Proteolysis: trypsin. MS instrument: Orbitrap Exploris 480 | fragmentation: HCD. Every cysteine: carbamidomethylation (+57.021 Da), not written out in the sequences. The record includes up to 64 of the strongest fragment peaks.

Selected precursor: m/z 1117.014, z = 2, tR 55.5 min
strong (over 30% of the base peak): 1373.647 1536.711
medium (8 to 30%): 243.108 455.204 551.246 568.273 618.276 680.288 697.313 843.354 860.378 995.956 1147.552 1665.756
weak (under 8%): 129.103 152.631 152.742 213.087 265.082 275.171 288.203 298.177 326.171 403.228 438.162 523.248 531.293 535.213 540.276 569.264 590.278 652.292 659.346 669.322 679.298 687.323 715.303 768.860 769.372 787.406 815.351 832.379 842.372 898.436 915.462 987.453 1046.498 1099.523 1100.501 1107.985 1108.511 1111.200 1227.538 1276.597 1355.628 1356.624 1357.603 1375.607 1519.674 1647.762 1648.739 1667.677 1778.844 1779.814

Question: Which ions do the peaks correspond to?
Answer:
275.171  y2
403.228  y3
531.293  y4
659.346  y5
787.406  y6
915.462  y7
1046.498  y8
1147.552  y9
1276.597  y10
1373.647  y11
687.323  y11^2
1536.711  y12
768.860  y12^2
1665.756  y13
1778.844  y14
995.956  y16^2
243.108  b3
568.273  b6
697.313  b7
860.378  b8
129.103  y1-H2O
898.436  y7-NH3
1355.628  y11-H2O
1356.624  y11-NH3
1519.674  y12-NH3
1647.762  y13-H2O
1648.739  y13-NH3
987.453  y16-NH3^2
438.162  b5-NH3
551.246  b6-NH3
679.298  b7-H2O
680.288  b7-NH3
842.372  b8-H2O
843.354  b8-NH3
540.276  a6
669.322  a7
832.379  a8
1108.511  p-NH3^2
213.087  internal PD
326.171  internal PDI
618.276  internal PDIEY
715.303  internal PETMQQ

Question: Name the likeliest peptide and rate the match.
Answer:
* AGNPDIEYPETMQQQQQQK, 99%

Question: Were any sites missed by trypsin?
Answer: Zero missed sites.

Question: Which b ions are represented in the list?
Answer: b3, b6, b7 and b8.

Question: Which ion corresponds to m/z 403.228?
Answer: Peak at m/z 403.228, assigned y3: the last 3 residues (QQK), charge 1+.

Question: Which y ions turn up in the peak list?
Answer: y2, y3, y4, y5, y6, y7, y8, y9, y10, y11, y12, y13, y14 and y16.